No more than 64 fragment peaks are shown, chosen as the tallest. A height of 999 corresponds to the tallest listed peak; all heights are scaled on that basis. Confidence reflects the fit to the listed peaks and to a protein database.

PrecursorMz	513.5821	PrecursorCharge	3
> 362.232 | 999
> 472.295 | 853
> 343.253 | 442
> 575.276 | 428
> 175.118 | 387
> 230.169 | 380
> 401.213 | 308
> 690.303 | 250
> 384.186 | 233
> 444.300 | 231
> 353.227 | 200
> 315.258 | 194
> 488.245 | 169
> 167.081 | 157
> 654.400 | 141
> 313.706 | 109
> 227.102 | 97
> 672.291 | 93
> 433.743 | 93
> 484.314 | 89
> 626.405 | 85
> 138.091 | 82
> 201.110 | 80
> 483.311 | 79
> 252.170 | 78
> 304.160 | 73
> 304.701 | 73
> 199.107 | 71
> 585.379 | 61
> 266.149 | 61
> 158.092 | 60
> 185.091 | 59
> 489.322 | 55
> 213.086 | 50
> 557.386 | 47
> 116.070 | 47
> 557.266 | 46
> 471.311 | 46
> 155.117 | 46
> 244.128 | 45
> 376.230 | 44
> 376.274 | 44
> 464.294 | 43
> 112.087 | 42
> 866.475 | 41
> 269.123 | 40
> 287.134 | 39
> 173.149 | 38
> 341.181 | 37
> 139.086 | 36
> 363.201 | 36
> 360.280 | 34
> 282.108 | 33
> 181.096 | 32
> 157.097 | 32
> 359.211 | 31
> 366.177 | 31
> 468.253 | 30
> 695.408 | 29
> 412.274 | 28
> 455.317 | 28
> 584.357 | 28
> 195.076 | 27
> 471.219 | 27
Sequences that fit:
* [+229.1629]-LEIS[+79.9663]PDSSPER - 0.99
Mods: a TMT 6/10/11-plex tag on the N-terminus and phosphorylation on S4
Calculated mass: 1537.7228 Da
Precursor error: +1.1 ppm
Matched intensity: 64%
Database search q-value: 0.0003
Source protein: Plakophilin-2 (PKP2, Q99959)
Residues: 148-158
Taxon: Homo sapiens
Precursor neutral mass: 1537.724 Da
Order taken from the database: S4-P5
Annotated peaks: 175.118 is y1; 304.160 is y2; 401.213 is y3; 201.110 is y3++; 488.245 is y4; 575.276 is y5; 690.303 is y6; 343.253 is b1; 472.295 is b2; 585.379 is b3; 158.092 is y1-NH3; 287.134 is y2-NH3; 384.186 is y3-NH3; 471.219 is y4-NH3; 557.266 is y5-H2O; 672.291 is y6-H2O; 654.400 is b4-H3PO4; 866.475 is b6-H3PO4; 315.258 is a1; 444.300 is a2; 557.386 is a3; 157.097 is SP-CO internal; 167.081 is SP-H2O internal; 185.091 is SP internal; 199.107 is PE-CO internal; 213.086 is PD internal; 227.102 is PE internal; 112.087 is R-NH3 immonium; 230.169 is tag ion

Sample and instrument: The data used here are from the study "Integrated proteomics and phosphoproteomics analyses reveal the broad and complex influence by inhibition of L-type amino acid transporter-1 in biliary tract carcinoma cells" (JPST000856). The sample analysed here came from Homo sapiens. Sample conditions: strain: HuCCT1; material: biliary tract cancer cells; extract: IMAC phosphopeptide enrichment. Proteins were digested with trypsin. Acquisition instrument: Q Exactive.